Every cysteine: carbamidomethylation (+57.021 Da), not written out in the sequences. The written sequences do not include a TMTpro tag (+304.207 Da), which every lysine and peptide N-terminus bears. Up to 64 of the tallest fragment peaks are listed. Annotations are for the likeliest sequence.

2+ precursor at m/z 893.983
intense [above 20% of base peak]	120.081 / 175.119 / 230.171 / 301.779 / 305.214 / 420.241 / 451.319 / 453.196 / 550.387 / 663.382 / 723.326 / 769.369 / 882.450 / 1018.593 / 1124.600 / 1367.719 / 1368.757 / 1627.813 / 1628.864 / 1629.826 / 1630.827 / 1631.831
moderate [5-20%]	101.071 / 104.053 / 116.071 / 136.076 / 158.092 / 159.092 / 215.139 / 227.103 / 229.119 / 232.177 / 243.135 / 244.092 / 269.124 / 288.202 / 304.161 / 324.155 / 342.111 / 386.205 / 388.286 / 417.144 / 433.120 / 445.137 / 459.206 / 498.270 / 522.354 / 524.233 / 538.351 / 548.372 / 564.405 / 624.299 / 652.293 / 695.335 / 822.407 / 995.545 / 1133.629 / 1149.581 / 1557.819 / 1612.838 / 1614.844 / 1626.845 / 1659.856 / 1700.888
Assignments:
- 175.12: y1
- 1018.59: y8
- 1367.72: y11
- 769.37: b4
- 663.38: y5
- 120.08: imm(F)
- 420.24: b1
- 305.21: cleaved tag
- 882.45: b5
- 136.08: imm(Y)
- 304.16: y2
- 158.09: y1-NH3
- 1133.63: y9
- 995.55: b6
- 1612.84: b11
- 386.21: y3-NH3
Sequence: DYADILEFLVER
Est. probability: 99%
Alternatives: n/a
PTMs: only the fixed ones
Backbone bonds with an ion: 8 of 11
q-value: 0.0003
Precursor neutral mass: 1785.951 Da
Stretches of unproven order: Y2-A3, F8-V10

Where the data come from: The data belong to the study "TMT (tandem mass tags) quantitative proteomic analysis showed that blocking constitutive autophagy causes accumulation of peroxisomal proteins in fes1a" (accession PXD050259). Taxon: Arabidopsis thaliana. Proteins were cut into peptides with trypsin. The fragmentation method was HCD, and the measurements were made on Q Exactive HF.